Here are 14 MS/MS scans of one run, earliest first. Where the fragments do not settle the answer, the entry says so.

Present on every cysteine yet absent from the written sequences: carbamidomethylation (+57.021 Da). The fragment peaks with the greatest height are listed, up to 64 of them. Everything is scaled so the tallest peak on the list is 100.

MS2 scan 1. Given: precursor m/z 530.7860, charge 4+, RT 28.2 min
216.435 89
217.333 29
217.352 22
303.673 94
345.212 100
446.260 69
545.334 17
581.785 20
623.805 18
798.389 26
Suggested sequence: LRGNGQGDQHVTVNVVTPTK, probability 90%
Mass error: +0.7 ppm; Explained intensity: 52%; Bond coverage: 5 of 19; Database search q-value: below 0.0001; Protein match: Chaperone protein DnaJ (dnaJ, Q8DWH2)
Peak labels: 345.212 [y_3], 446.260 [y_4], 545.334 [y_5], 798.389 [b_8], 581.785 [b_11++], 623.805 [b_12-NH3++]

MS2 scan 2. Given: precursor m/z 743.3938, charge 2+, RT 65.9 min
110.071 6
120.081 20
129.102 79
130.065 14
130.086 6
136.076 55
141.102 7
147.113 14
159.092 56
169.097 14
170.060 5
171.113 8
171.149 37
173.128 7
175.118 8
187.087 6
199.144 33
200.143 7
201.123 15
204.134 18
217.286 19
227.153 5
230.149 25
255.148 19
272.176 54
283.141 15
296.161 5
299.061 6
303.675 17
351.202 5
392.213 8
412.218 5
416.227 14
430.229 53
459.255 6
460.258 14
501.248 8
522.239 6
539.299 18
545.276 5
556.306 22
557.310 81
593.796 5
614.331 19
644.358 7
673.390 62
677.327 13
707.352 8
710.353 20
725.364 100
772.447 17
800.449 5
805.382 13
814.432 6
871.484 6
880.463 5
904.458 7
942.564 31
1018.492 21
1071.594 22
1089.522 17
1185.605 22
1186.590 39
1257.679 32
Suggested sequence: VVTPANVQYYGFK, probability 99%
Mass error: +4.5 ppm; Explained intensity: 30%; Bond coverage: 9 of 12; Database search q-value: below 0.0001; Protein match: ATP-dependent DNA helicase RecG (recG, A0AAX1K265)
Peak labels: 147.113 [y_1], 351.202 [y_3], 677.327 [y_5], 805.382 [y_6], 904.458 [y_7], 1018.492 [y_8], 1089.522 [y_9], 545.276 [y_9++], 1186.590 [y_10], 593.796 [y_10++], 199.144 [b_2], 129.102 [y_1-H2O], 130.086 [y_1-NH3], 501.248 [y_8-NH3++], 171.149 [a_2], 283.141 [internal PAN], 120.081 [F immonium], 136.076 [Y immonium]

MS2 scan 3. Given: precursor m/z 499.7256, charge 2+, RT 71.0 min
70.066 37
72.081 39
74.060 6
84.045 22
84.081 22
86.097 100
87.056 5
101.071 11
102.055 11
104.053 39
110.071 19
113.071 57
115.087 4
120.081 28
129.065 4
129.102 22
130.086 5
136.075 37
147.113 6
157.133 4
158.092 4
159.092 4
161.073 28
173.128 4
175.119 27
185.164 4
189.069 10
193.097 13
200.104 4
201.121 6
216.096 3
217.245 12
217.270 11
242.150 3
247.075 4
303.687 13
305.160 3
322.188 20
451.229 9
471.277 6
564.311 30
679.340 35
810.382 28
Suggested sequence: GMMDLEFR, probability 99%
Mass error: +0.5 ppm; Explained intensity: 52%; Bond coverage: 6 of 7; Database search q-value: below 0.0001; Protein match: tRNA epoxyqueuosine(34) reductase QueG (queG, A0AAX1K3K0)
Peak labels: 175.119 [y_1], 322.188 [y_2], 451.229 [y_3], 564.311 [y_4], 679.340 [y_5], 810.382 [y_6], 189.069 [b_2], 158.092 [y_1-NH3], 305.160 [y_2-NH3], 161.073 [a_2], 247.075 [internal MD], 84.045 [E-H2O immonium], 86.097 [L/I immonium], 102.055 [E immonium], 104.053 [M immonium], 120.081 [F immonium]

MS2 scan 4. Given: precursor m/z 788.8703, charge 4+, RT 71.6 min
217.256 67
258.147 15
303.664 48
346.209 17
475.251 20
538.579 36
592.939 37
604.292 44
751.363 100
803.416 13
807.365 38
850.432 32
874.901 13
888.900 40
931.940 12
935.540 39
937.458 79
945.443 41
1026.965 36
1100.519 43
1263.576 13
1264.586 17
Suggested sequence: DFKRPQASQTDSHDYLYYSVFEEAQK, probability 90%
Mass error: -0.1 ppm; Explained intensity: 76%; Bond coverage: 10 of 25; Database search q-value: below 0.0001; Protein match: Penicillin-binding protein PBP1B (pbp1b, A0AAX1K2I8)
Peak labels: 346.209 [y_3], 475.251 [y_4], 604.292 [y_5], 751.363 [y_6], 850.432 [y_7], 937.458 [y_8], 1100.519 [y_9], 1263.576 [y_10], 807.365 [b_14++], 538.579 [b_14+++], 888.900 [b_15++], 592.939 [b_15+++], 945.443 [b_16++], 1026.965 [b_17++], 258.147 [y_2-NH3], 1264.586 [y_10 isotope]

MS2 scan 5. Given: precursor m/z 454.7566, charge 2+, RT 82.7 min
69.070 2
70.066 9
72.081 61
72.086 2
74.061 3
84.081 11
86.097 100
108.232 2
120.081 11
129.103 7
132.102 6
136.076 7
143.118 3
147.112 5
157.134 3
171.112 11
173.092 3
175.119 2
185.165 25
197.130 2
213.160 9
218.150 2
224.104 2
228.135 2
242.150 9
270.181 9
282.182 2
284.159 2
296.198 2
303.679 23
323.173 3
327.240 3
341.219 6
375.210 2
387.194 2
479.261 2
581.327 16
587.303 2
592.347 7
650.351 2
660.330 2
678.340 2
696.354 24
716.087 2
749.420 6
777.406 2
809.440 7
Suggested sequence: IVDSYIAK, probability 98%
Mass error: -3.1 ppm; Explained intensity: 63%; Bond coverage: 4 of 7; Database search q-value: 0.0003
Peak labels: 147.112 [y_1], 218.150 [y_2], 581.327 [y_5], 696.354 [y_6], 213.160 [b_2], 129.103 [y_1-H2O], 678.340 [y_6-H2O], 777.406 [y_7-H2O], 185.165 [a_2], 72.081 [V immonium], 84.081 [K-NH3 immonium], 86.097 [L/I immonium], 136.076 [Y immonium]

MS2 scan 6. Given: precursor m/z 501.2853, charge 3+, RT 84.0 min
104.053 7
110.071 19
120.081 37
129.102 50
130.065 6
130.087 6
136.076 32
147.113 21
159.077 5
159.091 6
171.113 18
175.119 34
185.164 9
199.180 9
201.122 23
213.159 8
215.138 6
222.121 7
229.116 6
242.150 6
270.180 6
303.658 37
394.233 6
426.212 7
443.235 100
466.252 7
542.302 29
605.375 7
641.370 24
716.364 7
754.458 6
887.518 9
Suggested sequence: LLSDYGVLVVPGNR, probability 90%
Mass error: +2.7 ppm; Explained intensity: 53%; Bond coverage: 5 of 13; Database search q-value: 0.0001; Protein match: Aminotransferase (IGS65_004045, A0AAX1K4P7)
Peak labels: 175.119 [y_1], 443.235 [y_4], 222.121 [y_4++], 542.302 [y_5], 641.370 [y_6], 754.458 [y_7], 426.212 [y_4-NH3], 199.180 [a_2], 185.164 [internal VL-CO], 201.122 [internal LS], 213.159 [internal VL], 270.180 [internal GVL], 136.076 [Y immonium]

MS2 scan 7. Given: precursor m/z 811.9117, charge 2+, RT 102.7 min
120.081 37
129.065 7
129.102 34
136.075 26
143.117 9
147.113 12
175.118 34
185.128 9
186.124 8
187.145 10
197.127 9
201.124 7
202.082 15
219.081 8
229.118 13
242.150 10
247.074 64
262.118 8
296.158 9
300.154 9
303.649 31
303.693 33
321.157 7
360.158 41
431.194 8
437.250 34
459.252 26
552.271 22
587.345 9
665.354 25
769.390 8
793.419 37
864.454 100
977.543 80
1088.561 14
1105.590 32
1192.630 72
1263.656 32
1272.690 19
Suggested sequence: MDLASQLAQIDVYR, probability 99%
Mass error: -2.8 ppm; Explained intensity: 71%; Bond coverage: 11 of 13; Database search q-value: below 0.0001; Protein match: 3-hydroxy-3-methylglutaryl coenzyme A reductase (IGS65_003485, A0AAX1K533)
Peak labels: 175.118 [y_1], 437.250 [y_3], 552.271 [y_4], 665.354 [y_5], 793.419 [y_6], 864.454 [y_7], 977.543 [y_8], 1105.590 [y_9], 1192.630 [y_10], 1263.656 [y_11], 247.074 [b_2], 360.158 [b_3], 431.194 [b_4], 321.157 [y_2-NH3], 1088.561 [y_9-NH3], 219.081 [a_2], 185.128 [internal LA], 201.124 [internal DL-CO], 229.118 [internal DL], 242.150 [internal QL], 300.154 [internal DLA], 136.075 [Y immonium]

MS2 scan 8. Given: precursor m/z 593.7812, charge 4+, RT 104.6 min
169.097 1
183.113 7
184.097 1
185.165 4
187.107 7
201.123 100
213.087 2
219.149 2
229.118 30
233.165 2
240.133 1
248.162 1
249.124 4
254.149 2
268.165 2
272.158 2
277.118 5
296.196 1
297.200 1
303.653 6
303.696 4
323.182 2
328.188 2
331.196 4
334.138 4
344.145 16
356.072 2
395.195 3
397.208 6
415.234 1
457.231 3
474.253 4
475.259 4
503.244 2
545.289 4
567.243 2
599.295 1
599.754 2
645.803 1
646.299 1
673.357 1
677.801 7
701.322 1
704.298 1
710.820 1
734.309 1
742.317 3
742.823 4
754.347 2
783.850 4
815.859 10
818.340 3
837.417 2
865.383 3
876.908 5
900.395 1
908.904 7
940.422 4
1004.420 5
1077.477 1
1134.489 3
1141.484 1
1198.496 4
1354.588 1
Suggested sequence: DIDLVSVFEGVGHWNHGDM[Oxidation]TK, probability 99%
Mass error: +2.3 ppm; Explained intensity: 78%; Bond coverage: 16 of 20; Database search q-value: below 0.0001; Protein match: Dihydroxy-acid dehydratase (ilvD, Q8DRT7)
Peak labels: 248.162 [y_2], 395.195 [y_3], 567.243 [y_5], 704.298 [y_6], 818.340 [y_7], 1004.420 [y_8], 1141.484 [y_9], 1198.496 [y_10], 599.754 [y_10++], 1354.588 [y_12], 677.801 [y_12++], 742.317 [y_13++], 815.859 [y_14++], 865.383 [y_15++], 908.904 [y_16++], 229.118 [b_2], 344.145 [b_3], 457.231 [b_4], 331.196 [y_3-CH4SO], 503.244 [y_5-CH4SO], 754.347 [y_7-CH4SO], 940.422 [y_8-CH4SO], 1077.477 [y_9-CH4SO], 645.803 [y_12-CH4SO++], 783.850 [y_14-CH4SO++], 876.908 [y_16-CH4SO++], 900.395 [y_16-NH3++], 201.123 [a_2], 169.097 [internal VS-H2O], 187.107 [internal VS], 249.124 [internal FE-CO], 277.118 [internal FE], 328.188 [internal DLV], 334.138 [internal FEG], 742.823 [y_13++ isotope]

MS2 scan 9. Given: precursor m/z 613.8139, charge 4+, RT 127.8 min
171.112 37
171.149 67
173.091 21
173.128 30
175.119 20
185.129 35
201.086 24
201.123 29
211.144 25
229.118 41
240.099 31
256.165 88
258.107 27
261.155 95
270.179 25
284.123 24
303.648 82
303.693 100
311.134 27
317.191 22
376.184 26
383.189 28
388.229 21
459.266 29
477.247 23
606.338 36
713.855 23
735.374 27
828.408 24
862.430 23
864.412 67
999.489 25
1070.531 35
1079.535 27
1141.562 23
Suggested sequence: GVVVAETVEQAVEAAHEMLLDNK, probability 90%
Mass error: -2.1 ppm; Explained intensity: 26%; Bond coverage: 7 of 22; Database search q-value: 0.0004; Protein match: Phosphoribosylamine--glycine ligase (purD, A0AAX1K244)
Peak labels: 261.155 [y_2], 376.184 [y_3], 862.430 [y_7], 999.489 [y_8], 1070.531 [y_9], 1141.562 [y_10], 256.165 [b_3], 270.179 [internal VVA]

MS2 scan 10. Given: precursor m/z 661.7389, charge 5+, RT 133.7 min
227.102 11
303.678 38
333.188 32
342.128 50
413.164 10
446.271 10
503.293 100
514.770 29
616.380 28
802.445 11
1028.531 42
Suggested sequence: VGSNDNFDKLTIEIMTNGTIIPEDALGLSAR, probability 60%
Peak labels: 333.188 [y_3], 446.271 [y_4], 503.293 [y_5], 616.380 [y_6], 802.445 [y_8], 1028.531 [y_10], 514.770 [y_10++], 227.102 [internal PE], 342.128 [internal PED], 413.164 [internal PEDA]

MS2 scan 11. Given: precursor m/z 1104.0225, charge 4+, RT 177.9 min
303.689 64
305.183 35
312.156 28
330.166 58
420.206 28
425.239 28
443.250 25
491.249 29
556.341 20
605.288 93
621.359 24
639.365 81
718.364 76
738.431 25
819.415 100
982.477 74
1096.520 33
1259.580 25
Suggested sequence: EVTLLTVEQDIDDGVTEFEVEFTKDATEYNYTINADTGK, probability 90%
Mass error: +0.3 ppm; Explained intensity: 90%; Bond coverage: 12 of 38; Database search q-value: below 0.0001; Protein match: PepSY domain-containing protein (IGS65_005655, A0AAX1K148)
Peak labels: 305.183 [y_3], 420.206 [y_4], 491.249 [y_5], 605.288 [y_6], 718.364 [y_7], 819.415 [y_8], 982.477 [y_9], 1096.520 [y_10], 1259.580 [y_11], 330.166 [b_3], 443.250 [b_4], 556.341 [b_5], 312.156 [b_3-H2O], 425.239 [b_4-H2O], 639.365 [b_6-H2O], 738.431 [b_7-H2O]

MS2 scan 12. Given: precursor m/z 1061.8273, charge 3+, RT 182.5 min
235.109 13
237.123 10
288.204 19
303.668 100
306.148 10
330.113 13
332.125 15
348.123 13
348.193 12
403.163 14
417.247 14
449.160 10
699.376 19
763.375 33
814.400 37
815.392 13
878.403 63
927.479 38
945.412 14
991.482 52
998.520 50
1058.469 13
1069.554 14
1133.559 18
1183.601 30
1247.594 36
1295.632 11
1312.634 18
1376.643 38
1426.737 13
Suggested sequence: MDTYSLYAIYAAMEAIENAALDM[Oxidation]AQEIR, probability 90%
Mass error: -0.3 ppm; Explained intensity: 70%; Bond coverage: 11 of 27; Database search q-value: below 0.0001; Protein match: 3-oxoacyl-[acyl-carrier-protein] synthase 2 (fabF, A0AAX1K2D4)
Peak labels: 288.204 [y_2], 417.247 [y_3], 763.375 [y_6], 878.403 [y_7], 991.482 [y_8], 1133.559 [y_10], 1247.594 [y_11], 1376.643 [y_12], 348.123 [b_3], 945.412 [b_8], 1058.469 [b_9], 699.376 [y_6-CH4SO], 814.400 [y_7-CH4SO], 998.520 [y_9-CH4SO], 1069.554 [y_10-CH4SO], 1183.601 [y_11-CH4SO], 330.113 [b_3-H2O], 235.109 [internal YA], 332.125 [internal AME], 348.193 [internal LYA], 403.163 [internal AAME]

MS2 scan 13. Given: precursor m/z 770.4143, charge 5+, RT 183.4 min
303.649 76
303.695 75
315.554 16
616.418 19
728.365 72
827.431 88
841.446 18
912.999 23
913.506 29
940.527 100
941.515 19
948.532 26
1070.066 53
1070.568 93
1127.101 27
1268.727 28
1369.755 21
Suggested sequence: TPVGEMIVILEGAATNIDQALNDLTHSDLTVTVLKR, probability 90%
Mass error: -1.3 ppm; Explained intensity: 70%; Bond coverage: 9 of 35; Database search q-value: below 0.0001; Protein match: Methionine import ATP-binding protein MetN (metN, Q93DA2)
Peak labels: 616.418 [y_5], 1268.727 [y_11], 1369.755 [y_12], 912.999 [y_16++], 948.532 [y_17++], 1070.066 [y_19++], 728.365 [b_7], 827.431 [b_8], 940.527 [b_9], 913.506 [y_16++ isotope], 1070.568 [y_19++ isotope]

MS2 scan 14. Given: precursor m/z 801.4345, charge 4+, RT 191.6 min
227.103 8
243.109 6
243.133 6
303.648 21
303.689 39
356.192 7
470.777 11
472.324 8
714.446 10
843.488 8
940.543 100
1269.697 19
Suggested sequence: TILESFASSSLESLINQIDTLPELEALIR, probability 60%
Peak labels: 472.324 [y_4], 714.446 [y_6], 843.488 [y_7], 940.543 [y_8], 470.777 [y_8++], 1269.697 [y_11], 227.103 [internal PE], 243.109 [internal NQ], 243.133 [internal LE], 356.192 [internal INQ]

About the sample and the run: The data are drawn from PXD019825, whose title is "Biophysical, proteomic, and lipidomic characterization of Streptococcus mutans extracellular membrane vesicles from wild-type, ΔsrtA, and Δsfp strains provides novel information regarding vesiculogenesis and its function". Sample species: Streptococcus mutans serotype C. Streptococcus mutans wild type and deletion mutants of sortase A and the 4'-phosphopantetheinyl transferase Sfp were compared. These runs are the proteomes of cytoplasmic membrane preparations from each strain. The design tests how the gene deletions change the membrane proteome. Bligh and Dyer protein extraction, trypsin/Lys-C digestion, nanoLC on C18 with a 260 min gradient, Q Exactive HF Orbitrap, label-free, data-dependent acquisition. Experimental condition: material: cytoplasmic membrane; medium: Terleckyj defined medium; genotype: wild type. The protease here was trypsin. Instrument for these spectra: Q Exactive HF.